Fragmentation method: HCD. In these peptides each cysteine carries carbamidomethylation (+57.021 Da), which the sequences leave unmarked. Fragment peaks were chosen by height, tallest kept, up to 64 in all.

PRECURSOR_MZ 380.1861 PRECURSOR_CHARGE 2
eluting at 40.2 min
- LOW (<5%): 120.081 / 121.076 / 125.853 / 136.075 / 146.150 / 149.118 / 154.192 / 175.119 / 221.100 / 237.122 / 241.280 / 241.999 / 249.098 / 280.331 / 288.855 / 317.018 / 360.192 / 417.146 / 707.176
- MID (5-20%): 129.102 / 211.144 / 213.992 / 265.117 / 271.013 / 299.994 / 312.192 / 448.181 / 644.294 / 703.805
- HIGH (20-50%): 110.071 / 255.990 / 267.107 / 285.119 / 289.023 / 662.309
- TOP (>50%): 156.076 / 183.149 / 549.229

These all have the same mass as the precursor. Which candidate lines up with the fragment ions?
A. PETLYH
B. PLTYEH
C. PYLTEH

The answer is B, PLTYEH. The matched b and y ions number 2 for A, 7 for B and 3 for C.

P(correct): 0.98
Peak assignments:
ion	m/z
y1	156.076
a2	183.149
y4	549.229
immonium H	110.071
y5	662.309
y2	285.119
y2-18	267.107
b2	211.144
y3	448.181
b3	312.192
int(TY)	265.117
immonium Y	136.075
int(TY-28)	237.122